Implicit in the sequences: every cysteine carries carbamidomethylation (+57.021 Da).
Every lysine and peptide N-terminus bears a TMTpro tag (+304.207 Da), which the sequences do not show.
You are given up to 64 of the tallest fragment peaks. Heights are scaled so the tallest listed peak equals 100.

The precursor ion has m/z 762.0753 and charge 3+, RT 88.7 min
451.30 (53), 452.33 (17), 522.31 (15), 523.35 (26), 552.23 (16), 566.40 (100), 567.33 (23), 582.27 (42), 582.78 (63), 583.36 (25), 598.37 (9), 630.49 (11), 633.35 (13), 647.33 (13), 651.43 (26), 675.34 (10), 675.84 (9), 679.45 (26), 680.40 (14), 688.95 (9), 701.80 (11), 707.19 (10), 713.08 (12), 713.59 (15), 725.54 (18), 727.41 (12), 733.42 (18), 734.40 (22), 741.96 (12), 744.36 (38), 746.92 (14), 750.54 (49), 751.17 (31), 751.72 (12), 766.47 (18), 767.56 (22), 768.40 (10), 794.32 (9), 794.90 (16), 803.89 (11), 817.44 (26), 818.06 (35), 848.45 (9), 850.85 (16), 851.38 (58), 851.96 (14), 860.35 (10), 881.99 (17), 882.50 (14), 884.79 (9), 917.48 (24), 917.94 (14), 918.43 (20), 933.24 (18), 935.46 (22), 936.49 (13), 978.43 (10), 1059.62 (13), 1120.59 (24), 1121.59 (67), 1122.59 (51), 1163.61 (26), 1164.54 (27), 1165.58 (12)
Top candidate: FAPLN[Deamidated]SWPDNASLDK
Confidence: probable
Other candidates: n/a
Modifications: deamidation on N5; Elemental formula: C92[13C]14H160N20[15N]4O31; Mass error: +0.4 ppm; Matched intensity: 40%; Protein match: Catalase-peroxidase (katG, A0A291Q0V3); Species: Streptomyces formicae
Ions assigned:
- y1, 451.30
- y2, 566.40
- y3, 679.45
- y4, 766.47
- y8, 1163.61
- y8(2+), 582.78
- y9(2+), 675.34
- b2, 523.35
- b4, 733.42
- b5, 848.45
- b6, 935.46
- b7, 1121.59
- b11-H2O(2+), 751.17
- y2+i, 567.33
- y3+i, 680.40
- b6+i, 936.49
- b7+i, 1122.59

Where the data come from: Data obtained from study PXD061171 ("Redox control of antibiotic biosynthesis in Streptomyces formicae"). The origin of the sample is Streptomyces formicae. Recorded for this sample: material: whole-cell biomass; medium: SFM agar; time: 5 days growth. Enzyme used for proteolysis: trypsin. Instrument: Orbitrap Eclipse, CID. Low-resolution MS/MS; allow 0.5 m/z on fragment masses.